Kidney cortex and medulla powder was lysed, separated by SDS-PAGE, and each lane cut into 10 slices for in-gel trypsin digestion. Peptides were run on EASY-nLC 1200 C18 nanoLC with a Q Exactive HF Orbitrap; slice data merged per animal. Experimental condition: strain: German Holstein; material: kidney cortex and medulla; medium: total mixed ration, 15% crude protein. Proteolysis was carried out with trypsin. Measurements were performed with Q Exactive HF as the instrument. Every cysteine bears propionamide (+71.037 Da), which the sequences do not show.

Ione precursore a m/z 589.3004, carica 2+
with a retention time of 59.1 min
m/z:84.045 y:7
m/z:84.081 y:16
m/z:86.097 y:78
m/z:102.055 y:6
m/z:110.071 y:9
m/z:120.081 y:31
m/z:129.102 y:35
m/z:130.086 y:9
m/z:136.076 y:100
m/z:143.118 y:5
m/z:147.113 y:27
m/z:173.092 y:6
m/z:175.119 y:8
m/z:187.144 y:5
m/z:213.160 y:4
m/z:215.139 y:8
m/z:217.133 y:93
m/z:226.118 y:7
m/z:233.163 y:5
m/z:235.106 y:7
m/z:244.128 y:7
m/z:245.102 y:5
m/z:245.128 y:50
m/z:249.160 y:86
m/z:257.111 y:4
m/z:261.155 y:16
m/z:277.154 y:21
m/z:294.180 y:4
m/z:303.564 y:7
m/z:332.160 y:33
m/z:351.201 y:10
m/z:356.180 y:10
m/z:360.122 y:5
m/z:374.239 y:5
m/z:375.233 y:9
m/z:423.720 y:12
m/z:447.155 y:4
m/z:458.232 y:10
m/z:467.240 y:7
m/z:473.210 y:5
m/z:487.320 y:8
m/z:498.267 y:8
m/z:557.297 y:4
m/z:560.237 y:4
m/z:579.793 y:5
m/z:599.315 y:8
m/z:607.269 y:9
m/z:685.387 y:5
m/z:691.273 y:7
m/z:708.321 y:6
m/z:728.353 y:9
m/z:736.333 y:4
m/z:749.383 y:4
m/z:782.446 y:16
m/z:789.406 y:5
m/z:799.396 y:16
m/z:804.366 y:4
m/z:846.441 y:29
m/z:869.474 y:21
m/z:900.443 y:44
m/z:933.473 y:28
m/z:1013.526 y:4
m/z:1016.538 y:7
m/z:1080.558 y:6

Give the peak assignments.
217.133 a2, 86.097 Imm-L/I, 245.128 b2, 129.102 y1-H2O, 332.160 b3, 120.081 Imm-F, 846.441 y7, 933.473 y8, 147.113 y1, 869.474 y8-CH4SO, 261.155 y2, 84.081 Imm-K-NH3, 423.720 y7 2+, 458.232 y8-H2O 2+, 130.086 y1-NH3, 487.320 y4, 1016.538 y9-CH4SO, 691.273 b6, 244.128 y2-NH3, 467.240 y8 2+, 235.106 internal FS, 685.387 y6-CH4SO, 473.210 internal PM[Oxidation]DL, 374.239 y3, 360.122 internal PM[Oxidation]D, 557.297 precursor-CH4SO 2+, 447.155 internal SPM[Oxidation]D, 749.383 y6, 804.366 b7

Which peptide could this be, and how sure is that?
PFSPM[Oxidation]DLLNK [very strong]

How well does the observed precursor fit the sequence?
m/z calculated: 589.2997. Resulting error: +1.1 ppm.